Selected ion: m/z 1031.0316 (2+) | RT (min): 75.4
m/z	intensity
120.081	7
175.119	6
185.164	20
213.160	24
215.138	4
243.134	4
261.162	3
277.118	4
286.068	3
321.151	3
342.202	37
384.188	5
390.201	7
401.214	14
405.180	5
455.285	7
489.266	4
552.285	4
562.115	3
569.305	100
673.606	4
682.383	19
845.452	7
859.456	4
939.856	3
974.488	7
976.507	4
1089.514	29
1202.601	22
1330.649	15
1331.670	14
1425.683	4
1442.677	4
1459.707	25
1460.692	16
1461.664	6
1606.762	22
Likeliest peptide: IVELFEQIDEYIPAPER
Confidence: 0.99
PTMs: none; Molecular formula: C95H145N21O30; Calculated monoisotopic mass: 2060.0466 Da; Precursor error: +1.0 ppm; Share of listed intensity explained: 86%; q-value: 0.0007; Protein match: Elongation factor Tu (tuf1, Q18CE4); Protein's organism: Clostridioides difficile; Measured neutral mass: 2060.049 Da; Order not fixed by the main ion series: I1-V2, P13-A14, P15-E16
Ions assigned:
y1: 175.119
y3: 401.214
y5: 569.305
y6: 682.383
y7: 845.452
y8: 974.488
y9: 1089.514
y10: 1202.601
y11: 1330.649
y12: 1459.707
y13: 1606.762
b2: 213.160
b3: 342.202
b4: 455.285
b7: 859.456
y3-17: 384.188
y5-17: 552.285
y12-17: 1442.677
a2: 185.164
internal-EL-28: 215.138
internal-EL: 243.134
internal-FE: 277.118
internal-ELF: 390.201
internal-FEQ: 405.180
imm. F: 120.081

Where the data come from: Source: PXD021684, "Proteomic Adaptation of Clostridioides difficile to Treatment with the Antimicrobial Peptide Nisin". This one is from Clostridioides difficile 630. Proteolysis was carried out with trypsin. Peptides were fragmented with HCD.